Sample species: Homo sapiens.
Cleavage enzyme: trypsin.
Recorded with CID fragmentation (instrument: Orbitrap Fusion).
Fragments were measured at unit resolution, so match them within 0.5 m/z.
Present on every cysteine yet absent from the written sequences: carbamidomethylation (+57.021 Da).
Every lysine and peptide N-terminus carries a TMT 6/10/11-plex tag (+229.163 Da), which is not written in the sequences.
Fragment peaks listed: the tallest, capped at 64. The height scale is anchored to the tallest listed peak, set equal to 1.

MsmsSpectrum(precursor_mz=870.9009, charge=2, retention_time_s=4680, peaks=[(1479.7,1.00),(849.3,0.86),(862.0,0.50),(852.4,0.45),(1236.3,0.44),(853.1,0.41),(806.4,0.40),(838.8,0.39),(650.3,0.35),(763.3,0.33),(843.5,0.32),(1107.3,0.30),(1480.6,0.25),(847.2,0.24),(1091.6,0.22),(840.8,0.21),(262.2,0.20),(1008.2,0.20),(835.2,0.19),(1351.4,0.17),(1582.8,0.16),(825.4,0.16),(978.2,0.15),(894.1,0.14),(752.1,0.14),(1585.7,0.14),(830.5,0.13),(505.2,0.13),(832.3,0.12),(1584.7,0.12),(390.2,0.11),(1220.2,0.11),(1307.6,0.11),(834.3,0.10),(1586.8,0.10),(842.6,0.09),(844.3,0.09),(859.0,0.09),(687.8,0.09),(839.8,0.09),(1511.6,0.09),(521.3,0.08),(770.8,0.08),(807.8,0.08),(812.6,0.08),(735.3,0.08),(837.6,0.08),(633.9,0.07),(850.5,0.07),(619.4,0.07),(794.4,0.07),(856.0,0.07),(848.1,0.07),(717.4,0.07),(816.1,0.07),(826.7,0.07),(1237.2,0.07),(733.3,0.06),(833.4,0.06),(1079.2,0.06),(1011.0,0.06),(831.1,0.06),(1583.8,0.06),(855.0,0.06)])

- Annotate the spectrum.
  262.2: y2 | 505.2: y5 | 733.3: y7 | 847.2: y8 | 978.2: y9 | 1091.6: y10 | 1220.2: y11 | 1351.4: y12 | 390.2: b1 | 521.3: b2 | 650.3: b3 | 763.3: b4 | 894.1: b5 | 1008.2: b6 | 1107.3: b7 | 1236.3: b8 | 1307.6: b9 | 1479.7: b11 | 735.3: a4 | 862.0: precursor-H2O²⁺ | 848.1: y8 13C | 1237.2: b8 13C | 1480.6: b11 13C

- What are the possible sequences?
  CMEIMNVEAGDSR
Certainty: almost certain, 99%
Competing matches: none

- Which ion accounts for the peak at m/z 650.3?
  m/z 650.3 is due to b3, that is, the first 3 residues (CME), charge 1+.

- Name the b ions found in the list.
  b1, b2, b3, b4, b5, b6, b7, b8, b9 and b11.

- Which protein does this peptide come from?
  Glycoprotein-N-acetylgalactosamine 3-beta-galactosyltransferase 1 (C1GALT1, Q9NS00), residues 246 to 258.

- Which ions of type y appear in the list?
  y2, y5, y7, y8, y9, y10, y11 and y12.